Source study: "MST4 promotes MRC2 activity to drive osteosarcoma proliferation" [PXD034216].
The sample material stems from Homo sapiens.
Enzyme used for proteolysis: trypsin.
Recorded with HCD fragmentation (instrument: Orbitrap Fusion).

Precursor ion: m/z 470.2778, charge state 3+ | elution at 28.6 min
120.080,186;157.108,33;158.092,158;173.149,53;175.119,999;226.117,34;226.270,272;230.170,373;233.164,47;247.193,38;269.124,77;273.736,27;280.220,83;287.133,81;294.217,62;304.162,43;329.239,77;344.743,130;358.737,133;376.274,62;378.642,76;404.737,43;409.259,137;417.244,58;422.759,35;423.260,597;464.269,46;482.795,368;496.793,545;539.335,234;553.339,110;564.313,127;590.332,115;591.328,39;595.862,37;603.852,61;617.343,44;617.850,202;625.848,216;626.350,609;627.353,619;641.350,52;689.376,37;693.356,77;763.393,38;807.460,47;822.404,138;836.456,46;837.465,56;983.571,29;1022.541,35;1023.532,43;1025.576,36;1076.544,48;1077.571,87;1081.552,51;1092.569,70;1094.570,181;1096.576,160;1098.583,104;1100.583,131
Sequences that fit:
1) [TMT6plex]-K[TMT6plex]EEFIER, 99%
PTMs: a TMT 6/10/11-plex tag on the N-terminus and a TMT 6/10/11-plex tag on K1 | Molecular formula: C58[13C]8H107N13[15N]2O18 | Precursor error: -0.8 ppm | Matched intensity: 45% | Cleavages seen: 6 of 6 | Measured neutral mass: 1407.812 Da | Order not fixed by the main ion series: none
Fragment matches: 175.119 y_1, 423.260 b_3(2+), 496.793 b_4(2+), 230.170 intact tag, 617.850 b_6(2+), 120.080 immonium F, 158.092 y_1-NH3, 822.404 y_6, 358.737 b_2(2+), 564.313 y_4, 553.339 b_5(2+), 287.133 y_2-NH3, 693.356 y_5, 294.217 b_1(2+), 417.244 y_3, 464.269 p-H2O(3+), 304.162 y_2, 157.108 y_1-H2O